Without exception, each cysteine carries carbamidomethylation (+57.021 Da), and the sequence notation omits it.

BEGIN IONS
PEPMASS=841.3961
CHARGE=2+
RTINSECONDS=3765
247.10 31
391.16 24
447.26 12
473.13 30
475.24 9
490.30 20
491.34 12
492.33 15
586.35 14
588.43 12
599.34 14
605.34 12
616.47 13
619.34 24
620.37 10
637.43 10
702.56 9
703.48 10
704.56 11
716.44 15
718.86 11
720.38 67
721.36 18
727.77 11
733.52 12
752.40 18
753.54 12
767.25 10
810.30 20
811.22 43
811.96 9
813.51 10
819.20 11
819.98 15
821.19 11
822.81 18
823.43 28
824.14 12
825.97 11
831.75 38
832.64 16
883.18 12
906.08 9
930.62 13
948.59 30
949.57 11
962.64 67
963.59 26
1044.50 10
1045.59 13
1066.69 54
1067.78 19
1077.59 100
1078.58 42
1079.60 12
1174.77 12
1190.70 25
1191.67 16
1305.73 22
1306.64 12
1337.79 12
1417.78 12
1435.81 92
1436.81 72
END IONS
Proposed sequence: EFVDIEDLTEVTDR via the M+1 peak
Estimated probability: 0.35
Measured neutral mass: 1680.778 Da (M+1 peak)
Fragment assignments:
y3	391.16
y4	490.30
y5	619.34
y6	720.38
y8	948.59
y9	1077.59
y10	1190.70
y11	1305.73
b4	491.34
b6	733.52
b5-H2O	586.35
b9-H2O	1044.50
parent-H2O++	831.75
y5 13C	620.37
y6 13C	721.36
y8 13C	949.57
y9 13C	1078.58
y11 13C	1306.64

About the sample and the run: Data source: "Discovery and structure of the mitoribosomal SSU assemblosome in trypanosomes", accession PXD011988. Species sampled: Trypanosoma brucei brucei TREU927. Recorded for this sample: strain: TREU927; material: affinity-purified mitoribosomal small subunit assembly intermediate. The digesting enzyme was trypsin. Instrument used: LTQ Orbitrap Elite. MS2 resolution: low (0.5 m/z tolerance).